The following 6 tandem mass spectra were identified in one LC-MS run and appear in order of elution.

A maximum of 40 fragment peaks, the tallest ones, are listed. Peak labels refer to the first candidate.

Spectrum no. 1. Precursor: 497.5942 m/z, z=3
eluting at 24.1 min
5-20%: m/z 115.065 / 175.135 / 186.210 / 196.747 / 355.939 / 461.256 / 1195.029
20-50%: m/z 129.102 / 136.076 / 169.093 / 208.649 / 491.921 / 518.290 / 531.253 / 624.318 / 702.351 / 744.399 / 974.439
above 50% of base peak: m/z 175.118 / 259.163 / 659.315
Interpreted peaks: 175.12: y1; 259.16: y4++; 491.92: precursor-NH3+++; 531.25: b5; 624.32: y11++; 659.32: b6; 702.35: y6-NH3; 974.44: b9
Rank 1: SRSAEQISDSVRR
Match confidence: strong
Next best: -
Calculated monoisotopic mass: 1489.7597 Da
Backbone bonds with an ion: 5 of 12
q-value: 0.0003
Organism: Homo sapiens

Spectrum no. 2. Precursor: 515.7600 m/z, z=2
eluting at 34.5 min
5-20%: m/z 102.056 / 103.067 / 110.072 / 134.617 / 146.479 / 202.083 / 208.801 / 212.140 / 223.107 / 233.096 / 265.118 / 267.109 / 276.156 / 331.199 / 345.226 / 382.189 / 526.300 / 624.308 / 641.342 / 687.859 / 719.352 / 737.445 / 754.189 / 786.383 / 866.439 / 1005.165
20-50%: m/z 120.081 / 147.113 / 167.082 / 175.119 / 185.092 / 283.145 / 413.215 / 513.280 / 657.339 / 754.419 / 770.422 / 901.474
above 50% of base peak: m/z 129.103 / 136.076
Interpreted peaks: 102.06: a1; 110.07: immonium H; 129.10: y1-H2O; 147.11: y1; 233.10: a2; 276.16: y2; 382.19: internal MLH; 413.22: y3; 526.30: y4; 657.34: y5; 770.42: y6; 901.47: y7
Rank 1: EMLMLHEK
Match confidence: strong
Next best: -
Calculated monoisotopic mass: 1029.4987 Da
Backbone bonds with an ion: 7 of 7
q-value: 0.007
Organism: Homo sapiens

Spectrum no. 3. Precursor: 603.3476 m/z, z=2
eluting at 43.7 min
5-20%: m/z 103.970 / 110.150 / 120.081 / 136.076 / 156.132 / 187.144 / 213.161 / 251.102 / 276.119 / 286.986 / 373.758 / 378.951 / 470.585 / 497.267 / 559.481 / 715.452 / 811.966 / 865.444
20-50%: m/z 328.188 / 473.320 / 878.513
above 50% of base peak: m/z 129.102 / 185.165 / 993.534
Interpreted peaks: 129.10: y1-H2O; 136.08: immonium Y; 185.17: a2; 213.16: b2; 328.19: b3; 473.32: y4; 497.27: y8++; 715.45: y6; 878.51: y7; 993.53: y8
Rank 1: LVDYLEGIRK
Match confidence: strong
Next best: -
Calculated monoisotopic mass: 1204.6816 Da
Backbone bonds with an ion: 4 of 9
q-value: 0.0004
Organism: Homo sapiens

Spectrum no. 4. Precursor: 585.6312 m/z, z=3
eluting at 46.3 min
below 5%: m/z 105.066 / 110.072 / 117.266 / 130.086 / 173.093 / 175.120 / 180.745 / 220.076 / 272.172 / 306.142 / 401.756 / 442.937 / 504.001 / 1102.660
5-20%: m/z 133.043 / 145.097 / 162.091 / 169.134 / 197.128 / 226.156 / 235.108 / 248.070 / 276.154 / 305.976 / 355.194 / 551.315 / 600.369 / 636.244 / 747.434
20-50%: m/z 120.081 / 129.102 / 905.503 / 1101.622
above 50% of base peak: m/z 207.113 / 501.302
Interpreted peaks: 120.08: immonium F; 129.10: y1-H2O; 130.09: y1-NH3; 133.04: immonium C(cam); 145.10: internal TA-CO; 169.13: internal PV-CO; 173.09: internal TA; 197.13: internal PV; 207.11: a2; 220.08: internal SC[Carbamidomethyl]-CO; 226.16: internal PK; 235.11: b2; 248.07: internal SC[Carbamidomethyl]; 276.15: y2; 306.14: internal SAF; 355.19: internal PKE; 501.30: y4; 551.32: y10++; 600.37: y5; 636.24: b6-H2O; 747.43: y6; 905.50: y8; 1101.62: y10
Rank 1: SFTASC[Carbamidomethyl]PVSAFVPKEK
Match confidence: strong
Next best: -
Calculated monoisotopic mass: 1753.8709 Da
Backbone bonds with an ion: 7 of 15
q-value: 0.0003
Organism: Homo sapiens

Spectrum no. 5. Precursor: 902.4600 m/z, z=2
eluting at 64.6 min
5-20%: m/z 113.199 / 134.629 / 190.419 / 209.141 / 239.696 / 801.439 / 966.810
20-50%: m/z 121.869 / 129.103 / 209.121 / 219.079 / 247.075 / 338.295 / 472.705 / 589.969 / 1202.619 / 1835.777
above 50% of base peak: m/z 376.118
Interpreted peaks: 219.08: a2; 247.08: b2; 376.12: b3; 801.44: y7; 1202.62: y11
Rank 1: DMELLSNSLAAYAHIR
Match confidence: strong
Next best: -
Calculated monoisotopic mass: 1802.8985 Da
Backbone bonds with an ion: 4 of 15
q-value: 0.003
Organism: Homo sapiens

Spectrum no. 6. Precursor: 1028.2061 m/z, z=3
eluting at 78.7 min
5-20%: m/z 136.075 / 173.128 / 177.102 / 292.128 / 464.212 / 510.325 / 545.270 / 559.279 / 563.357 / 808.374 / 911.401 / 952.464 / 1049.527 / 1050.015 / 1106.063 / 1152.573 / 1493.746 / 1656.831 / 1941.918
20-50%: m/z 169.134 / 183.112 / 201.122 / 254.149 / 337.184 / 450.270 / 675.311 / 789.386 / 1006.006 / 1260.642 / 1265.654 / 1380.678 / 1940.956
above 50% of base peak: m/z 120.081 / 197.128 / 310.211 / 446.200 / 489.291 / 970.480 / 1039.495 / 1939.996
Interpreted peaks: 120.08: immonium F; 136.08: immonium Y; 169.13: internal PV-CO; 173.13: a2; 183.11: b2-H2O; 197.13: internal PV; 201.12: b2; 254.15: b3-H2O; 292.13: internal SGF; 310.21: internal PVI; 489.29: y3; 510.33: internal PVILS; 545.27: b6-H2O; 675.31: internal PWYLD; 789.39: y6; 952.46: y7; 970.48: y15++; 1006.01: y16++; 1039.50: y8; 1049.53: y17++; 1106.06: y18++; 1152.57: y9; 1260.64: y21++; 1265.65: y10; 1380.68: y11; 1493.75: y12; 1656.83: y13; 1940.00: y15
Rank 1: VTASGFPVILSAPWYLDLISYGQDWRK
Match confidence: very strong
Next best: -
Calculated monoisotopic mass: 3081.5964 Da
Backbone bonds with an ion: 15 of 26
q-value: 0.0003
Organism: Homo sapiens

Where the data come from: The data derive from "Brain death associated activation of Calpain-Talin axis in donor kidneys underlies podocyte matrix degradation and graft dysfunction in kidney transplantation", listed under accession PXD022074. The specimen is from Homo sapiens. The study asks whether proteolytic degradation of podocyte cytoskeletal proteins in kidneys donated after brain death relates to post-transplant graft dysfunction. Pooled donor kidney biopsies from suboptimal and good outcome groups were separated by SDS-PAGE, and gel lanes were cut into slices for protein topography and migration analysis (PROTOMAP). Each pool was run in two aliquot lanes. The sample: run type: fraction series; material: kidney cortex biopsy, pooled; fraction: gel slice 19. The peptides result from digestion with trypsin. MS/MS acquired on Q Exactive HF.